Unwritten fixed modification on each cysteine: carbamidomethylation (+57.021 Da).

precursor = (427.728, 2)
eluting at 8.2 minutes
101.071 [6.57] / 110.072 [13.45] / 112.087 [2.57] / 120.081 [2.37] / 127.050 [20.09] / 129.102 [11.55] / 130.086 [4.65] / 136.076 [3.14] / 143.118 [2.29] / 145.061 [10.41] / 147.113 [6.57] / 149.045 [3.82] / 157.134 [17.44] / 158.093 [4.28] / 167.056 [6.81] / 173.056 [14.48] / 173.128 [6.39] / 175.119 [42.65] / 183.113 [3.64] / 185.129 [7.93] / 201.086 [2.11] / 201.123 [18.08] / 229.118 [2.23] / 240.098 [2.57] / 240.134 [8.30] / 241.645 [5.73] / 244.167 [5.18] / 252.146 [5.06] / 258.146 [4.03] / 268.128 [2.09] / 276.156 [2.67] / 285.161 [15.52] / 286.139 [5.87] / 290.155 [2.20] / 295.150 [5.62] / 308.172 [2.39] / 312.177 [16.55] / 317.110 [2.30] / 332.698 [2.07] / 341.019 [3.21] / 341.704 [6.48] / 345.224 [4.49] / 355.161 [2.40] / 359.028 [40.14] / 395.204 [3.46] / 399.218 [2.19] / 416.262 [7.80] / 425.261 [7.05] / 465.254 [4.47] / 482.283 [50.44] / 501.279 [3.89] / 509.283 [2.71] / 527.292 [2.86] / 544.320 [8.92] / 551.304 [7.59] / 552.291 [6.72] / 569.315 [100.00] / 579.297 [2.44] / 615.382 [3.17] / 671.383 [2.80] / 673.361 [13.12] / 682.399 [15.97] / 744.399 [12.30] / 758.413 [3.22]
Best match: GDLSGLHR (99%)
Theoretical neutral mass: 853.4406 Da
Bonds covered: 7 of 7
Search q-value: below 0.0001
Protein match: AAA+ ATPase domain-containing protein (CHLRE_14g627576v5, A0A2K3CYE9)
Position in protein: 1411-1418
Species: Chlamydomonas reinhardtii
Precursor neutral mass: 853.441 Da
Annotation:
y1	175.119
y2	312.177
y3	425.261
y4	482.283
y4^2+	241.645
y5	569.315
y5^2+	285.161
y6	682.399
y6^2+	341.704
y7^2+	399.218
b2	173.056
b3	286.139
y1-NH3	158.093
y2-NH3	295.150
y4-NH3	465.254
y5-H2O	551.304
y5-NH3	552.291
y5-H2O^2+	276.156
y6-H2O^2+	332.698
b3-H2O	268.128
b4-H2O	355.161
a2	145.061
a3	258.146
int. LS-CO	173.128
int. LS-H2O	183.113
int. LS	201.123
int. DL	229.118
int. GLH	308.172
int. SGLH	395.204
immonium H	110.072
immonium R-NH3	112.087

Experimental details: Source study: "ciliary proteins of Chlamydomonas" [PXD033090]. Species of origin: Chlamydomonas reinhardtii. Experimental condition: strain: 21gr (CC-1690, mt+); genotype: wild type; material: cilia. Proteolysis: trypsin. Measured on Q Exactive HF (HCD).